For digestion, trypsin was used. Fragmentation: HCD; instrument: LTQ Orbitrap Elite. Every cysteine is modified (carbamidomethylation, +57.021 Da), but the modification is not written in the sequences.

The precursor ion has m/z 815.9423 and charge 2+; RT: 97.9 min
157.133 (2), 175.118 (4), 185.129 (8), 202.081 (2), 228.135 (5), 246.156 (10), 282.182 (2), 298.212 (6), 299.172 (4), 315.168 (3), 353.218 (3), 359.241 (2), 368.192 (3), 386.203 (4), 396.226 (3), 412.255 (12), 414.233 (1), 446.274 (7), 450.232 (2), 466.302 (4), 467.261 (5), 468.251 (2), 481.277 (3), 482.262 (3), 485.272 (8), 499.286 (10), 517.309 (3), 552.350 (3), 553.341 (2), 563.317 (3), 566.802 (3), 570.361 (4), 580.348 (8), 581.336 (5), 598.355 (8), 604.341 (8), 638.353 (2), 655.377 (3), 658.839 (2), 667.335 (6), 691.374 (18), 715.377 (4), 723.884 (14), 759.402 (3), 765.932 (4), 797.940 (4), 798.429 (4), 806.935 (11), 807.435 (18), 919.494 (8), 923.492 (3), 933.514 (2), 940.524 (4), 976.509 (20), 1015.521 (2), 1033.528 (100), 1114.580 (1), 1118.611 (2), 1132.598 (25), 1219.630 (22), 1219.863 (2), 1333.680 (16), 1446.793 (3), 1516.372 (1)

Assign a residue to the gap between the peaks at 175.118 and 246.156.
The observed gap, 71.038, agrees with the residue mass of alanine (A), 71.037.

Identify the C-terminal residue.
Arginine, R.

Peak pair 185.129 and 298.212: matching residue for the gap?
The gap amounts to 113.083; the matching residue is leucine or isoleucine (L/I) at residue mass 113.084.

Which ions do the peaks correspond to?
157.13 = a2; 175.12 = y1; 185.13 = b2; 202.08 = internal-NS; 228.14 = internal-LN; 246.16 = y2; 298.21 = b3; 299.17 = internal-ALN; 315.17 = internal-LNS; 359.24 = y3; 386.20 = internal-ALNS; 412.26 = b4; 414.23 = internal-LNSV; 446.27 = y4; 481.28 = b5-H2O; 482.26 = b5-NH3; 499.29 = b5; 517.31 = y5; 566.80 = y11(2+); 570.36 = a6; 580.35 = b6-H2O; 581.34 = b6-NH3; 598.36 = b6; 604.34 = y6; 638.35 = b7-NH3; 655.38 = b7; 667.34 = y13(2+); 691.37 = y7; 715.38 = y14-NH3(2+); 723.88 = y14(2+); 759.40 = y15(2+); 806.94 = prec-H2O(2+); 807.44 = prec-NH3(2+); 919.49 = y8; 923.49 = b9-NH3; 940.52 = b9; 976.51 = y9; 1015.52 = y10-H2O; 1033.53 = y10; 1114.58 = b11; 1132.60 = y11; 1219.63 = y12; 1333.68 = y13

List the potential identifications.
LALNSVGGK(succ)SSASIAR
ID confidence: 0.99

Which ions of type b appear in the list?
b2, b3, b4, b5, b6, b7, b9 and b11.